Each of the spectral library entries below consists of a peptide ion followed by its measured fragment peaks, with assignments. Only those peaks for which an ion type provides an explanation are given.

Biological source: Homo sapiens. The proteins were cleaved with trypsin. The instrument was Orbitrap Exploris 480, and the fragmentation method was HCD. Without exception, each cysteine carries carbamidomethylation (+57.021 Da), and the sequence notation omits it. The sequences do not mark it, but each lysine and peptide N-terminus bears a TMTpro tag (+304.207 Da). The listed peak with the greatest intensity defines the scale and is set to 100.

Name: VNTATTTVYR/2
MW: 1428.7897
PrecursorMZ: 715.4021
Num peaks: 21
112.087 15 immonium R-NH3
136.076 29 immonium Y
158.092 19 y1-NH3
175.119 100 y1
305.214 45 intact tag
321.156 29 y2-NH3
338.182 18 y2
376.288 36 a1
404.283 36 b1
437.251 10 y3
518.326 17 b2
538.297 13 y4
619.372 21 b3
639.348 12 y5
690.410 31 b4
740.396 12 y6
791.459 11 b5
811.432 17 y7
912.479 12 y8
975.544 11 b7-H2O
1026.520 34 y9
ID confidence: 99%

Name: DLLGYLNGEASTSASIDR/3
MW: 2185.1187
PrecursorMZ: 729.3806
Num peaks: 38
112.087 4 immonium R-NH3
136.076 100 immonium Y
158.092 5 y1-NH3
159.076 6 internal-AS
172.072 10 internal-NG
173.128 3 internal-SI-CO
175.119 38 y1
187.071 6 internal-GE
201.123 3 internal-SI
228.134 6 internal-LN
258.109 3 internal-GEA
273.119 7 y2-NH3
285.155 4 internal-LNG
290.146 5 y2
301.114 6 internal-NGE
305.214 8 intact tag
420.241 23 b1
473.235 3 y4-NH3
490.262 9 y4
505.329 5 a2
533.325 32 b2
561.298 11 y5
618.415 6 a3
646.409 26 b3
648.331 16 y6
703.430 96 b4
749.378 15 y7
836.410 30 y8
838.498 24 a5
848.486 3 b5-H2O
866.494 51 b5
889.434 3 y9-H2O
907.447 33 y9
979.578 9 b6
1036.488 7 y10
1093.512 16 y11
1190.531 6 y12-NH3
1207.554 14 y12
ID confidence: 99%

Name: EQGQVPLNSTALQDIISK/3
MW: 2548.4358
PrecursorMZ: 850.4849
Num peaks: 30
183.149 9 internal-PL-CO
186.087 2 internal-QG
201.123 2 internal-IS
202.082 3 internal-NS
211.144 8 internal-PL
242.150 3 internal-LQ
244.093 9 internal-QD
305.214 7 intact tag
325.187 20 internal-QVP
357.176 10 internal-LQD
412.219 5 internal-PLNS
434.257 8 b1
451.319 27 y1
538.352 47 y2
562.315 6 b2
584.303 3 internal-PLNSTA
619.336 5 b3
651.436 31 y3
719.400 8 a4
747.395 57 b4
764.520 9 y4
818.469 13 a5
829.438 2 b5-NH3
846.463 100 b5
879.547 11 y5
990.578 2 y6-NH3
1007.605 5 y6
1056.600 8 b7
1120.689 2 y7
1170.643 4 b8
ID confidence: 99%